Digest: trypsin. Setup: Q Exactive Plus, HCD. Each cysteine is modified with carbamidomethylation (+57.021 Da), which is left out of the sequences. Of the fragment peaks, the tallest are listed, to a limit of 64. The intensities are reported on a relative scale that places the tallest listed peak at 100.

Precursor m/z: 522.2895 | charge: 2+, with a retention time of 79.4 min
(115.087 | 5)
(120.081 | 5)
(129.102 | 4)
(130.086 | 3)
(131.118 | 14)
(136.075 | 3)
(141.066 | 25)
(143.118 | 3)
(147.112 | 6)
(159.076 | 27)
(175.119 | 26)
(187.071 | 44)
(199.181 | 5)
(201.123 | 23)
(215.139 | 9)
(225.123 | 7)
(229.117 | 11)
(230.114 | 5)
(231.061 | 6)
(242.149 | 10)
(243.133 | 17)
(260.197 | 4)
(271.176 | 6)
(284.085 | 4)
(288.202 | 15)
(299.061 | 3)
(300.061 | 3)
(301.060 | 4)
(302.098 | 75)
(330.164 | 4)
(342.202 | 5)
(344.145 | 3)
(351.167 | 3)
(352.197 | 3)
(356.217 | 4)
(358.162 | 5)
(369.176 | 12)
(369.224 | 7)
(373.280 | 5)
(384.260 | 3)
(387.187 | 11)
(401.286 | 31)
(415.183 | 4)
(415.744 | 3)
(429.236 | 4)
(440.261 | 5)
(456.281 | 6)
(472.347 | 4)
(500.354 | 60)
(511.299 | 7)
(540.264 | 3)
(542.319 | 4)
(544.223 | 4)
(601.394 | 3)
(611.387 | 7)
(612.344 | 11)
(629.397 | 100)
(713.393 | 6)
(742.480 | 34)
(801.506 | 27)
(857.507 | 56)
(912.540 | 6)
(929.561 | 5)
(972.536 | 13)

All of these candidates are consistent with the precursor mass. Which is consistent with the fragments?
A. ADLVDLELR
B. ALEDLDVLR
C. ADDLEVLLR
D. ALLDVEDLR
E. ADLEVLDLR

Which one? C, ADDLEVLLR. Counting the matched b and y ions gives 5 for A, 3 for B, 12 for C, 3 for D and 5 for E.

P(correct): 0.99
Fragment annotation: 159.076 is a2, 175.119 is y1, 187.071 is b2, 201.123 is internal-DL-CO, 229.117 is internal-DL, 231.061 is internal-DD, 271.176 is y2-NH3, 284.085 is b3-H2O, 288.202 is y2, 302.098 is b3, 342.202 is internal-LEV, 344.145 is internal-DDL, 358.162 is internal-DLE, 384.260 is y3-NH3, 387.187 is a4, 401.286 is y3, 415.183 is b4, 500.354 is y4, 544.223 is b5, 611.387 is y5-H2O, 629.397 is y5, 742.480 is y6, 857.507 is y7, 972.536 is y8
Another precursor seems to contribute: IELIGTNLTTAAPPR, 3+, precursor 522.97. Ions: 243.133 is b2, 356.217 is b3, 369.224 is y3, 440.261 is y4, 511.299 is y5, 612.344 is y6, 713.393 is y7